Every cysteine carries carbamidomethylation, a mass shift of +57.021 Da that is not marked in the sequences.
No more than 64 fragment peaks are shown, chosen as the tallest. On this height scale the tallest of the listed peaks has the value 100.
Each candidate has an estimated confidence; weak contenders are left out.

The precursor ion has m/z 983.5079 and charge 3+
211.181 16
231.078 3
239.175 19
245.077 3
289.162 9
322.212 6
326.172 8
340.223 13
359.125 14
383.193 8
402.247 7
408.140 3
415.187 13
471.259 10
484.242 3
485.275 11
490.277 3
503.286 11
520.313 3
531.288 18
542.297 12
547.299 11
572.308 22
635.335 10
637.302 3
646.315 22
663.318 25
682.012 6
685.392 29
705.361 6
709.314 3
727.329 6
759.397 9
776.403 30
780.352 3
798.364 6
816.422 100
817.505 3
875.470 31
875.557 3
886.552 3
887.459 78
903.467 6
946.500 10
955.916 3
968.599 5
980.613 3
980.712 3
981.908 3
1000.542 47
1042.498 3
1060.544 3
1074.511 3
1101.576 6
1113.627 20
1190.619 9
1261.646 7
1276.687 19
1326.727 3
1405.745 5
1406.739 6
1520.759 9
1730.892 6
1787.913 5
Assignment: [+26.0157]-IVTYCLVAGGTGPLDEYLIAGIDEINR [good, 90%]
Calculated monoisotopic mass: 2947.5001 Da; Intensity explained: 70%; Cleavages seen: 21 of 26; Protein: C-phycocyanin alpha subunit (cpcA, Q54715); Protein positions: 94-120; Organism: Synechocystis sp.; Precursor neutral mass: 2947.502 Da; Residues the ladder does not order: I1-V2, P13-L14, D15-E16, N26-R27
Peaks accounted for: a2 (211.181); b2 (239.175); internal-DE (245.077); y2 (289.162); b3-H2O (322.212); internal-PLD (326.172); b3 (340.223); internal-GPLD (383.193); y3 (402.247); internal-DEY (408.140); b4-H2O (485.275); b4 (503.286); y4 (531.288); y5 (646.315); b5 (663.318); y6 (759.397); b6 (776.403); y7 (816.422); b7 (875.470); y8 (887.459); b8 (946.500); y9 (1000.542); b10 (1060.544); y10 (1113.627); y11 (1276.687); y13 (1520.759); y15 (1730.892); y16 (1787.913)

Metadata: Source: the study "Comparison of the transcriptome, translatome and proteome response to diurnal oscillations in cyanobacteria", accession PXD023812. The sample was prepared from Synechocystis sp. PCC 6803 substr. GT-I. Sample details: strain: PCC 6803 substrain GT-I; material: cells; medium: BG-11; setting: turbidostat photobioreactor, artificial day-night light regime, 7% CO2. The peptides come from proteins digested with trypsin. Peptides were fragmented with HCD and the spectra were recorded on Q Exactive HF.